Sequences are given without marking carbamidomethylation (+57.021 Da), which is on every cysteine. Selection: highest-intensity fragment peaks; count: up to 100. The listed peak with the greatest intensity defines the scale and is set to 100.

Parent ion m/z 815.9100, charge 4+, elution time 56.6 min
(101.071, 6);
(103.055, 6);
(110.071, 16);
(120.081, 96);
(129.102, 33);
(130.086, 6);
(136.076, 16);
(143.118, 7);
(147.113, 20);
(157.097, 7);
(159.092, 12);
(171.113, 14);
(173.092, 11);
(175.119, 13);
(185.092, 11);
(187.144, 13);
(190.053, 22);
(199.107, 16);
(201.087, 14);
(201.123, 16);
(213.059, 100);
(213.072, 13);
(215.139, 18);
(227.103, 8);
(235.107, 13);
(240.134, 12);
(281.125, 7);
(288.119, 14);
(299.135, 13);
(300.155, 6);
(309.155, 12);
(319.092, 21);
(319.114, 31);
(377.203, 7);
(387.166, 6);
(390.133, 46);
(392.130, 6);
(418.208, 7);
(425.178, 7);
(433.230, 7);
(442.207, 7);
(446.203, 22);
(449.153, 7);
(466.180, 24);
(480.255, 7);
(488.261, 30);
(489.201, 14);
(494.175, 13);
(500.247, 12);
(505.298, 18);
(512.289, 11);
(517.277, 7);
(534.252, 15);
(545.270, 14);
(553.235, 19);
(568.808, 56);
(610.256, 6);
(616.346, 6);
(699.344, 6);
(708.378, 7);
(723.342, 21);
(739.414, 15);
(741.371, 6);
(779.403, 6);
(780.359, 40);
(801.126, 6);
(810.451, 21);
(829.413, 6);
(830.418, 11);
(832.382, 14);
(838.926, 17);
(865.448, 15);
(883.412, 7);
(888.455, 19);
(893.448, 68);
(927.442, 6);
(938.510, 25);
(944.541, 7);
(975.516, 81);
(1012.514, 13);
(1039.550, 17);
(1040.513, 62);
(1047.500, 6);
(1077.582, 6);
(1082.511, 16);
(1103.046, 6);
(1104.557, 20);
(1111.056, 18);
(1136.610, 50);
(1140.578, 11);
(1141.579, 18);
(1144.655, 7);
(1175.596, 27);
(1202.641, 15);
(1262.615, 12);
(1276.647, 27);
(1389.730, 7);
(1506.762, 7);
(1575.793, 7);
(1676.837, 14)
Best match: GETHQGIGLFPSNFVTADLTAEPEMIKTEK
Assignment confidence: 0.99
Modified residues: none | Precursor error: +1.2 ppm | Intensity explained: 46% | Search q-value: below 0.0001 | Protein: Signal transducing adapter molecule 1 (STAM, Q92783) | Protein positions: 250-279 | Measured neutral mass: 3259.611 Da | Order taken from the database: G1-T3, P11-F14, A17-D18, P23-I26, T28-E29
Peak labels: 101.071: immonium Q | 110.071: immonium H | 120.081: immonium F | 129.102: y1-H2O | 130.086: y1-NH3 | 147.113: y1 | 281.125: int PSN-H2O | 288.119: b3 | 299.135: int PSN | 300.155: int ADL | 377.203: y3 | 425.178: b4 | 446.203: int FPSN | 488.261: y8++ | 505.298: y4 | 545.270: int PSNFV | 553.235: b5 | 610.256: b6 | 723.342: b7 | 779.403: y14-H2O++ | 780.359: b8 | 830.418: y15-NH3++ | 838.926: y15++ | 865.448: a9 | 888.455: y16++ | 893.448: b9 | 927.442: b18-H2O++ | 975.516: y8 | 1012.514: a10 | 1040.513: b10 | 1104.557: y9 | 1111.056: y20++ | 1175.596: y10 | 1276.647: y11 | 1389.730: y12 | 1575.793: y14 | 1676.837: y15

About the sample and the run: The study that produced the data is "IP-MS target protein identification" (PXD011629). Sample conditions: material: SDS-PAGE gel band of immunoprecipitate; treatment: immunoprecipitation with monoclonal antibody; extract: antibody pull-down, in-gel digest. Proteolysis was carried out with trypsin. Fragmentation was done with HCD.